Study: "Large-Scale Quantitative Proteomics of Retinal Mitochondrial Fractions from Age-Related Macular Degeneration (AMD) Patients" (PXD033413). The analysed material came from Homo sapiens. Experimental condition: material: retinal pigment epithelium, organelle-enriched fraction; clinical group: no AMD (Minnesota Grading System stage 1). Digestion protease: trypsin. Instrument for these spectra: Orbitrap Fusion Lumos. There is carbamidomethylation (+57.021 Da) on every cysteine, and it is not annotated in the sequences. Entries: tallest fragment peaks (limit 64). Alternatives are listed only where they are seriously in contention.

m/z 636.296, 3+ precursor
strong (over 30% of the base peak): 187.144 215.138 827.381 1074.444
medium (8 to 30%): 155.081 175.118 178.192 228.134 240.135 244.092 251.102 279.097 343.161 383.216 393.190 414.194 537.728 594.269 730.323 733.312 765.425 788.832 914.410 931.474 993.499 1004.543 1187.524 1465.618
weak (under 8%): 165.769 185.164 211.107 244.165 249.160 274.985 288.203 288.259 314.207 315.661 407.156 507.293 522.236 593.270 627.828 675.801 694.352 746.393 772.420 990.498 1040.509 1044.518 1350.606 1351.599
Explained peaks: 175.118 [y1 +R], 393.190 [y3 +SM], 522.236 [y4 +E], 593.270 [y5 +A], 730.323 [y6 +H], 827.381 [y7 +P], 414.194 [y7^2], 914.410 [y8 +S], 1074.444 [y9 +C], 537.728 [y9^2], 1187.524 [y10 +I], 594.269 [y10^2], 1350.606 [y11 +Y], 675.801 [y11^2], 1465.618 [y12 +D], 733.312 [y12^2], 215.138 [b2 +TI], 314.207 [b3 +V], 788.832 [y13-NH3^2], 187.144 [a2], 228.134 [int(VQ)], 244.092 [int(QD)], 251.102 [int(DY-CO)], 279.097 [int(DY)], 343.161 [int(VQD)], 407.156 [int(QDY)], 1351.599 [y11 isotope]
Candidate peptides: {"TIVQDYICSPHAESMR": "99%"}
Elemental formula: C80H127N23O27S2 | Backbone bonds with an ion: 13 of 15 | Protein match: Ras-specific guanine nucleotide-releasing factor 2 (RASGRF2, O14827) | Position in protein: 227-242 | Protein's organism: Homo sapiens